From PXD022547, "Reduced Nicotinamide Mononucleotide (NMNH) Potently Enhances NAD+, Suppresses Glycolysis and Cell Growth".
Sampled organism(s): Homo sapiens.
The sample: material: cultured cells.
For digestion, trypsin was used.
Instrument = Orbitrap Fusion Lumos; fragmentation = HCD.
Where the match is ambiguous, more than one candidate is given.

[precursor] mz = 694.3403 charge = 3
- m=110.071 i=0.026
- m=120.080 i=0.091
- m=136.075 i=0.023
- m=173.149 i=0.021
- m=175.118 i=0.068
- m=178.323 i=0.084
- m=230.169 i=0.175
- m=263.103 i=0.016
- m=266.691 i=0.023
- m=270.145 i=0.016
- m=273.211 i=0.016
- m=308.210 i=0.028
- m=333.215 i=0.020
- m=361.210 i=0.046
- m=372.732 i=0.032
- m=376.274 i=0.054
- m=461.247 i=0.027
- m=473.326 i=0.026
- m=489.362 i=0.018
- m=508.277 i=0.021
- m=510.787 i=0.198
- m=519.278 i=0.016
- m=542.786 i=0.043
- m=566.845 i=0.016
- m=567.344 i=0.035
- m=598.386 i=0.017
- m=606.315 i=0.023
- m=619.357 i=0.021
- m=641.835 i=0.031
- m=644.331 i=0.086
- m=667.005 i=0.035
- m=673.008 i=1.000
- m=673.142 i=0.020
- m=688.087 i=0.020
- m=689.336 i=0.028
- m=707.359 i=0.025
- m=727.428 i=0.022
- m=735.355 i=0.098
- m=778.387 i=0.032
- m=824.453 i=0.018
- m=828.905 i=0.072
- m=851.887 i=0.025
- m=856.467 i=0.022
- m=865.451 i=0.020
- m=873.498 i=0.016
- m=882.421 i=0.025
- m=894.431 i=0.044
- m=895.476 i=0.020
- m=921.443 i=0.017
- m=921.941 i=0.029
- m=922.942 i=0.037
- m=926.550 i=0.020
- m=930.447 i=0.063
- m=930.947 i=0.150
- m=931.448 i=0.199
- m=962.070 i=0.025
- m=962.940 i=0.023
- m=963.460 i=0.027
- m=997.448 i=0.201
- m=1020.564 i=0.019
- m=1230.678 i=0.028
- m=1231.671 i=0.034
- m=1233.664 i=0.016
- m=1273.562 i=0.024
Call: [TMT6plex]-MTGSEFDFEEM[Oxidation]K[TMT6plex]R - confident
Modified residues: a TMT 6/10/11-plex tag on the N-terminus, oxidation on M11 and a TMT 6/10/11-plex tag on K12
Chemical formula: C84[13C]8H143N19[15N]2O29S2
Error: -1.0 ppm
Intensity explained: 57%
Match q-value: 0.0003
From protein: Rab GDP dissociation inhibitor beta (GDI2, P50395)
Protein positions: 424-436
Precursor neutral mass: 2079.999 Da
What each peak is: 120.08 = imm. F, 175.12 = y1, 230.17 = tag ion, 266.69 = y2(2+), 333.22 = a1, 361.21 = b1, 510.79 = y6-64(2+), 519.28 = b3, 542.79 = y6(2+), 606.32 = b4, 673.01 = parent-64(3+), 707.36 = a5, 735.36 = b5, 851.89 = y12-18(2+), 873.50 = y5-64, 882.42 = b6, 997.45 = b7, 1020.56 = y6-64, 1273.56 = b9